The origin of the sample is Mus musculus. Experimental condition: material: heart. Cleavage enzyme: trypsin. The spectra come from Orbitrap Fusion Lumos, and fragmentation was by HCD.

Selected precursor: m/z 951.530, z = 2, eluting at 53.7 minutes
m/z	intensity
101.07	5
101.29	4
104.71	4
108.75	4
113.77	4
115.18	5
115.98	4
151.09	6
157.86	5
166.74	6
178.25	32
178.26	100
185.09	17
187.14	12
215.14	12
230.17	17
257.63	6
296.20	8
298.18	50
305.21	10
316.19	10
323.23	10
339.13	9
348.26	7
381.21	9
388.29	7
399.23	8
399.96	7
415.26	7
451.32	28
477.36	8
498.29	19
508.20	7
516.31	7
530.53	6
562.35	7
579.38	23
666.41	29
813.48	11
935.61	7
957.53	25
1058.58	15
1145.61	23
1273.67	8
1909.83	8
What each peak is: 101.07 immonium Q, 185.09 b(2)-H2O, 187.14 internal-TL-CO, 215.14 internal-TL, 298.18 b(3)-H2O, 305.21 cleaved tag, 316.19 b(3), 415.26 b(4), 451.32 y(1), 498.29 b(5)-H2O, 516.31 b(5), 562.35 y(2)-NH3, 579.38 y(2), 666.41 y(3), 813.48 y(4), 957.53 y(6), 1058.58 y(7), 1145.61 y(8), 1273.67 y(9)
Peptide: TTLVTIQSTGSFSQK(tmtpro)
ID confidence: secure
Mods: a TMTpro tag on K15 | Elemental formula: C77[13C]7H141N19[15N]2O28 | Calculated monoisotopic mass: 1901.0430 Da | Explained intensity: 51% | Bond coverage: 11 of 14 | Source protein: Murinoglobulin-1 (Mug1, P28665) | Species: Mus musculus | Measured neutral mass: 1901.045 Da | Residues whose order the peaks leave open: T1-L3, G10-S11